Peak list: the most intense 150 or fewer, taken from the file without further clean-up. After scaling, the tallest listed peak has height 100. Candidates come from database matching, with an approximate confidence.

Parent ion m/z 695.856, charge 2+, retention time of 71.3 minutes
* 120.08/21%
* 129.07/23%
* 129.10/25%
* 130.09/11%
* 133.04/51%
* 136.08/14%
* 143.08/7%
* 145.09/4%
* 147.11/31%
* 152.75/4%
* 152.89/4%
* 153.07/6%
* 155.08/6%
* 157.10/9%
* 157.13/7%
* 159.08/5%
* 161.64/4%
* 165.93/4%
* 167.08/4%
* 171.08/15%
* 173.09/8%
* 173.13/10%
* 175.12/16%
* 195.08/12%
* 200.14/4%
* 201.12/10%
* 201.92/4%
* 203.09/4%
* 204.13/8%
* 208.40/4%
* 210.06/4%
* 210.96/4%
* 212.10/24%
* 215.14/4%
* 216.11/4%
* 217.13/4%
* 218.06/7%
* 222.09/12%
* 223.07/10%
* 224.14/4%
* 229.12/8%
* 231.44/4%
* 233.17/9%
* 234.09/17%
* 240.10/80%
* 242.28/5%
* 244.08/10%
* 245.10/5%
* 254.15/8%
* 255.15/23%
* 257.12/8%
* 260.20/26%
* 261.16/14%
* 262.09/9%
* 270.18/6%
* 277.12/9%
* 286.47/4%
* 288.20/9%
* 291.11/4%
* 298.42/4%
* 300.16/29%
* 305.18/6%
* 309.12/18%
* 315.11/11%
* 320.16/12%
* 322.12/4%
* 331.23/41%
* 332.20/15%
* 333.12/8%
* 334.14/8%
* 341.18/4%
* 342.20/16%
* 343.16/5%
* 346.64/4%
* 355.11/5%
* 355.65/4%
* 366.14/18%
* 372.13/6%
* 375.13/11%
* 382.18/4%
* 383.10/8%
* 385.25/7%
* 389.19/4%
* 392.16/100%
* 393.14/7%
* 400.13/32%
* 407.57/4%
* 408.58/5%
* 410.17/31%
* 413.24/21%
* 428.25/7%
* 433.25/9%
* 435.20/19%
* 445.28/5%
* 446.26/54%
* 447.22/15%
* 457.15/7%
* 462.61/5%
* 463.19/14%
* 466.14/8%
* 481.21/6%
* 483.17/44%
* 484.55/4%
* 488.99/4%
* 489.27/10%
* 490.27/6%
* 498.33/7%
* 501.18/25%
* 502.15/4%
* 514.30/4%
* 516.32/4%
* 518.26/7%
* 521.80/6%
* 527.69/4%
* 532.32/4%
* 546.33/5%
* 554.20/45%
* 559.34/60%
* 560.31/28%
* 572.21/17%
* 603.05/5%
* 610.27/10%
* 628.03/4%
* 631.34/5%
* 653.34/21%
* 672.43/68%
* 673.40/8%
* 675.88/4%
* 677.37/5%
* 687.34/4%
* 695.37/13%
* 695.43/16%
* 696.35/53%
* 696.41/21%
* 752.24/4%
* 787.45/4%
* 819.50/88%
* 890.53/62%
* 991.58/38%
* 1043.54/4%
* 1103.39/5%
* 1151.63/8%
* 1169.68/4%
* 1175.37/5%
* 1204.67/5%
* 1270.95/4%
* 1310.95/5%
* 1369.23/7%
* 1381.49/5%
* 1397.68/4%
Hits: {"[-17.0265]-QQC[+57.0215]TAFLLDALK": "99%"}
Formula: C62H99N15O19S
Theoretical neutral mass: 1389.6962 Da
Bond coverage: 10 of 11
Protein: Clathrin heavy chain 1 (CLTC, Q00610)
Protein positions: 560-571
Organism: Homo sapiens
Observed mass: 1389.697 Da
Order taken from the database: Q1-Q2
Fragment matches:
F immonium: 120.08
y1-H2O+: 129.10
y1-NH3+: 130.09
C(cam) immonium: 133.04
y1+: 147.11
internal TA-H2O: 155.08
internal TA: 173.09
internal LD-CO: 201.12
a2+: 212.10
b2-H2O+: 222.09
b2-NH3+: 223.07
internal LD: 229.12
internal FL-CO: 233.17
internal C[+57.0215]T-CO: 234.09
b2+: 240.10
internal C[+57.0215]T-H2O: 244.08
y2+: 260.20
internal FL: 261.16
internal C[+57.0215]T: 262.09
internal LDA: 300.16
internal C[+57.0215]TA-H2O: 315.11
internal TAF: 320.16
y3+: 331.23
internal AFL: 332.20
internal C[+57.0215]TA: 333.12
internal LLD: 342.20
a3+: 372.13
b3-NH3+: 383.10
b3+: 400.13
internal LLDA: 413.24
y4-H2O+: 428.25
internal TAFL: 433.25
internal AFLL: 445.28
y4+: 446.26
b4-H2O+: 483.17
internal FLLD: 489.27
b4+: 501.18
b5-H2O+: 554.20
y5+: 559.34
b5+: 572.21
y6+: 672.43
precursor-NH3++: 687.34
y7+: 819.50
y8+: 890.53
y9+: 991.58

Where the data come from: Taxonomy: Homo sapiens. Sample details: clinical group: histologically normal; time: adult; material: monocytes; extract: basic reversed-phase peptide fractionation; method: basic reversed-phase fractionation, LTQ Orbitrap Elite; fraction: 16. Dissociation method: HCD.